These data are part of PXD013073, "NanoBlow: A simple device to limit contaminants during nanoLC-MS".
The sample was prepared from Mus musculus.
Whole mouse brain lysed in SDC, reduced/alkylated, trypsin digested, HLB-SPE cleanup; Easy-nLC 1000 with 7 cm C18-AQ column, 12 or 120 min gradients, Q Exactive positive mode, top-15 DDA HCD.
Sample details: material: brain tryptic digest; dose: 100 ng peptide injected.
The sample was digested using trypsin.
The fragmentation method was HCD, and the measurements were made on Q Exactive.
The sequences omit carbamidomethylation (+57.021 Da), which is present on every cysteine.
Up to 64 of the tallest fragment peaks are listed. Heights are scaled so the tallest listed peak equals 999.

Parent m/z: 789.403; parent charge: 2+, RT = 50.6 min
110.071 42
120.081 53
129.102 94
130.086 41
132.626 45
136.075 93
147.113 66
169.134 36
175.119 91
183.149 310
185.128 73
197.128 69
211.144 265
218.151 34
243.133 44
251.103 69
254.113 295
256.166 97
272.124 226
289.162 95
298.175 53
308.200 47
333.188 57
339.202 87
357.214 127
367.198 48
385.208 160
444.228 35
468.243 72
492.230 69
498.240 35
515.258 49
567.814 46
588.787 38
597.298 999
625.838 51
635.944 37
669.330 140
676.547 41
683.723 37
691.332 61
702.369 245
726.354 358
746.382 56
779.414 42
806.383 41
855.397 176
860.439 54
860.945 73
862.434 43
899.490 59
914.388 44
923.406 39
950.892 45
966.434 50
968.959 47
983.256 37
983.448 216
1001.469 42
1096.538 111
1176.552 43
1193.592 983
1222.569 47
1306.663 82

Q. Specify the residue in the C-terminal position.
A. Arginine, i.e. R.

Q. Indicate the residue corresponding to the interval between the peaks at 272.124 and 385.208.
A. Difference 113.084, in line with leucine or isoleucine (L/I) (residue mass 113.084).

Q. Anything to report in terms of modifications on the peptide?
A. No reportable modification.

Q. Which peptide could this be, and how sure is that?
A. SSPLPLQEGPGPEGGR 0.99

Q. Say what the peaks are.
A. 175.119 [y1], 289.162 [y3], 515.258 [y5], 669.330 [y7], 726.354 [y8], 855.397 [y9], 983.448 [y10], 492.230 [y10++], 1096.538 [y11], 1193.592 [y12], 597.298 [y12++], 1306.663 [y13], 702.369 [y14++], 272.124 [b3], 385.208 [b4], 966.434 [y10-NH3], 588.787 [y12-NH3++], 254.113 [b3-H2O], 367.198 [b4-H2O], 357.214 [a4], 183.149 [internal PL-CO], 211.144 [internal PL], 298.175 [internal SPL], 339.202 [internal PLQ], 468.243 [internal PLQE]

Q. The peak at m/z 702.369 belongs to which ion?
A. m/z 702.369 is identified as y14++, representing the last 14 residues (PLPLQEGPGPEGGR), charge 2+.